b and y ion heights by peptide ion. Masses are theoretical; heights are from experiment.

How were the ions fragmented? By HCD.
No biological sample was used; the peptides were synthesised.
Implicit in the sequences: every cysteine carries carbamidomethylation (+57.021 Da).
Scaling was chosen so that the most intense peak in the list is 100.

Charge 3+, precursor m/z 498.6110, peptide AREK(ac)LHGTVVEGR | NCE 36
m/z 175.119 intensidad 11 = y1+
m/z 228.146 intensidad 3 = b2+
m/z 232.140 intensidad 47 = y2+
m/z 264.150 intensidad 5 = b4++
m/z 357.188 intensidad 5 = b3+
m/z 361.183 intensidad 15 = y3+
m/z 389.222 intensidad 42 = b6++
m/z 417.733 intensidad 33 = b7++
m/z 427.728 intensidad 16 = y8++
m/z 460.251 intensidad 41 = y4+
m/z 468.257 intensidad 30 = b8++
m/z 484.270 intensidad 3 = y9++
m/z 517.791 intensidad 11 = b9++
m/z 527.294 intensidad 43 = b4+
m/z 559.320 intensidad 33 = y5+
m/z 567.325 intensidad 3 = b10++
m/z 569.322 intensidad 2 = y10++
m/z 631.846 intensidad 3 = b11++
m/z 633.844 intensidad 3 = y11++
m/z 640.378 intensidad 78 = b5+
m/z 660.367 intensidad 33 = y6+
m/z 717.389 intensidad 100 = y7+
m/z 777.437 intensidad 8 = b6+
m/z 834.458 intensidad 2 = b7+
m/z 854.448 intensidad 11 = y8+
m/z 935.506 intensidad 2 = b8+

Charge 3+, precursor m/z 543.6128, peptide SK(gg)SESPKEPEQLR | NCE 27
m/z 175.119 intensidad 2 = y1+
m/z 273.156 intensidad 2 = y4++
m/z 288.203 intensidad 1 = y2+
m/z 321.682 intensidad 13 = y5++
m/z 330.177 intensidad 11 = b2+
m/z 416.262 intensidad 3 = y3+
m/z 417.209 intensidad 3 = b3+
m/z 429.719 intensidad 1 = b7++
m/z 450.251 intensidad 2 = y7++
m/z 494.241 intensidad 11 = b8++
m/z 498.777 intensidad 12 = y8++
m/z 542.293 intensidad 14 = y9++
m/z 545.304 intensidad 2 = y4+
m/z 606.815 intensidad 7 = y10++
m/z 633.284 intensidad 6 = b5+
m/z 642.357 intensidad 42 = y5+
m/z 650.331 intensidad 100 = y11++
m/z 730.337 intensidad 2 = b6+
m/z 771.400 intensidad 15 = y6+
m/z 858.432 intensidad 2 = b7+
m/z 899.495 intensidad 1 = y7+
m/z 987.474 intensidad 2 = b8+
m/z 996.547 intensidad 1 = y8+

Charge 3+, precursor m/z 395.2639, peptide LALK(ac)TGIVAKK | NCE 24
m/z 147.113 intensidad 9 = y1+
m/z 185.128 intensidad 30 = b2+
m/z 223.160 intensidad 12 = y4++
m/z 275.208 intensidad 9 = y2+
m/z 279.702 intensidad 3 = y5++
m/z 298.213 intensidad 1 = b3+
m/z 308.213 intensidad 3 = y6++
m/z 346.245 intensidad 23 = y3+
m/z 358.737 intensidad 6 = y7++
m/z 443.790 intensidad 32 = y8++
m/z 445.313 intensidad 45 = y4+
m/z 468.318 intensidad 4 = b4+
m/z 500.332 intensidad 100 = y9++
m/z 535.850 intensidad 94 = y10++
m/z 558.397 intensidad 7 = y5+
m/z 569.366 intensidad 3 = b5+
m/z 615.419 intensidad 19 = y6+
m/z 626.387 intensidad 17 = b6+
m/z 716.466 intensidad 45 = y7+
m/z 739.471 intensidad 4 = b7+
m/z 886.572 intensidad 14 = y8+

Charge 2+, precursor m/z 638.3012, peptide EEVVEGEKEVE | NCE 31
m/z 148.060 intensidad 37 = y1+
m/z 247.129 intensidad 12 = y2+
m/z 259.092 intensidad 100 = b2+
m/z 358.161 intensidad 45 = b3+
m/z 457.229 intensidad 11 = b4+
m/z 504.266 intensidad 21 = y4+
m/z 690.330 intensidad 49 = y6+
m/z 819.373 intensidad 67 = y7+
m/z 1017.510 intensidad 19 = y9+
m/z 1029.474 intensidad 19 = b9+
m/z 1128.542 intensidad 14 = b10+

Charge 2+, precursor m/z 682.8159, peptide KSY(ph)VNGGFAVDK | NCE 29
m/z 147.113 intensidad 42 = y1+
m/z 216.134 intensidad 7 = b2+
m/z 262.140 intensidad 100 = y2+
m/z 361.208 intensidad 32 = y3+
m/z 393.663 intensidad 6 = b7++
m/z 432.245 intensidad 25 = y4+
m/z 459.164 intensidad 8 = b3+
m/z 467.197 intensidad 11 = b8++
m/z 502.716 intensidad 8 = b9++
m/z 558.232 intensidad 13 = b4+
m/z 579.314 intensidad 7 = y5+
m/z 618.768 intensidad 8 = y11++
m/z 636.335 intensidad 7 = y6+
m/z 672.275 intensidad 15 = b5+
m/z 693.357 intensidad 23 = y7+
m/z 729.297 intensidad 4 = b6+
m/z 786.318 intensidad 21 = b7+
m/z 807.400 intensidad 33 = y8+
m/z 906.468 intensidad 21 = y9+
m/z 933.387 intensidad 33 = b8+
m/z 1004.424 intensidad 51 = b9+
m/z 1103.492 intensidad 57 = b10+
m/z 1149.498 intensidad 21 = y10+
m/z 1218.519 intensidad 54 = b11+
m/z 1236.530 intensidad 73 = y11+